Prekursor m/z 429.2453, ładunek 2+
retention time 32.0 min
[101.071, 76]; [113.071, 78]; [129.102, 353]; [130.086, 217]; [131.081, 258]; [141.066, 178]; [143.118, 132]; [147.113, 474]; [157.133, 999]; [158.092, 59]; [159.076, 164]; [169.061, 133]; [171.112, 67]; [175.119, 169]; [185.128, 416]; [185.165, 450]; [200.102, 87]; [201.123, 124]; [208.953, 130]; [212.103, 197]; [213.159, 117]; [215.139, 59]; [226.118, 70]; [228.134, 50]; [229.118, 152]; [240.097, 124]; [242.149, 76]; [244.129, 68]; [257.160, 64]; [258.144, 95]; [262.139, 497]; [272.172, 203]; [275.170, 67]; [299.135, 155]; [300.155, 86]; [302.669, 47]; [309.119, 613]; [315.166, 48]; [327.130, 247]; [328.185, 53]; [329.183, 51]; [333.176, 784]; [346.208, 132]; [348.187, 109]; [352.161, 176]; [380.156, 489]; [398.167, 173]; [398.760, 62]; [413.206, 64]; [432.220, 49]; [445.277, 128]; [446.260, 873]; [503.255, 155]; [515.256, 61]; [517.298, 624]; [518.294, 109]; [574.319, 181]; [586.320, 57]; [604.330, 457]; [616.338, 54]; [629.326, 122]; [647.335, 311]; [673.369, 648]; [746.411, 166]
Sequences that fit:
1. ALGLAQER (98%)
Chemical formula: C36H64N12O12; Mass error: -0.7 ppm; Share of listed intensity explained: 20%; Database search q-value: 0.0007; Neutral mass: 856.476 Da; Residues the ladder does not order: A1-L2, Q6-E7
Matched peaks: 175.119 -> y1 +R, 432.220 -> y3 +QE, 503.255 -> y4 +A, 616.338 -> y5 +L, 673.369 -> y6 +G, 185.128 -> b2 +AL, 242.149 -> b3 +G, 158.092 -> y1-NH3, 157.133 -> a2, 101.071 -> imm(Q)

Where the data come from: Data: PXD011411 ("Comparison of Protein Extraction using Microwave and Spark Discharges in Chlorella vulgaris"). Species sampled: Chlorella vulgaris. Recorded for this sample: material: whole cells; treatment: spark discharge; extract: pellet; time: directly processed. Proteins were subjected to digestion with trypsin. Which instrument and fragmentation? Q Exactive and HCD.